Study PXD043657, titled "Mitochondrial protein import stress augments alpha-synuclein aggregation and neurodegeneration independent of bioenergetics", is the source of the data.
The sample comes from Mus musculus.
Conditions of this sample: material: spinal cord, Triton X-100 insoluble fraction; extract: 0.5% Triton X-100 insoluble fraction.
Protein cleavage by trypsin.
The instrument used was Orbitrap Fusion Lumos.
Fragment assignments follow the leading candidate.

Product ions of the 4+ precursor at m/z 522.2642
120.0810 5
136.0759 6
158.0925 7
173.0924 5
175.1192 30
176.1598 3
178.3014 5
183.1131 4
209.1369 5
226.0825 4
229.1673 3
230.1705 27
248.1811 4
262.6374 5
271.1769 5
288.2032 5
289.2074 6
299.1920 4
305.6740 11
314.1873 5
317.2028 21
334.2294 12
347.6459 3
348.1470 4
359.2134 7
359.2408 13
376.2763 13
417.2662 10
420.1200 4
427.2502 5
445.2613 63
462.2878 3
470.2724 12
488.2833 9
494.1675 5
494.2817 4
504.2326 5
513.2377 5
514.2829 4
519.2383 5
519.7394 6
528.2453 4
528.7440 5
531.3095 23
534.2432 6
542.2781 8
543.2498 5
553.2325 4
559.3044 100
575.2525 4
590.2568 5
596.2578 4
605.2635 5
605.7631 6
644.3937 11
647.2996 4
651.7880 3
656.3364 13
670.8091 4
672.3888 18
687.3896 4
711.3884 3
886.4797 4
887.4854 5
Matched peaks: 158.0925 y1-NH3, 175.1192 y1, 230.1705 whole tag, 271.1769 y2-NH3, 288.2032 y2, 289.2074 a1, 317.2028 b1, 347.6459 y6-NH3²⁺, 359.2408 y3, 417.2662 a2, 427.2502 b2-H2O, 445.2613 b2, 531.3095 a3, 534.2432 y10-H2O²⁺, 542.2781 b3-NH3, 543.2498 y10²⁺, 559.3044 b3, 644.3937 a4, 672.3888 b4
Top candidate: (tmt)-SQNIITDSSSLNAEAIR and a calcium ion in place of two protons (+37.947 Da), position not fixed by the fragments [90%]
Organism: Mus musculus | Precursor neutral mass: 2085.028 Da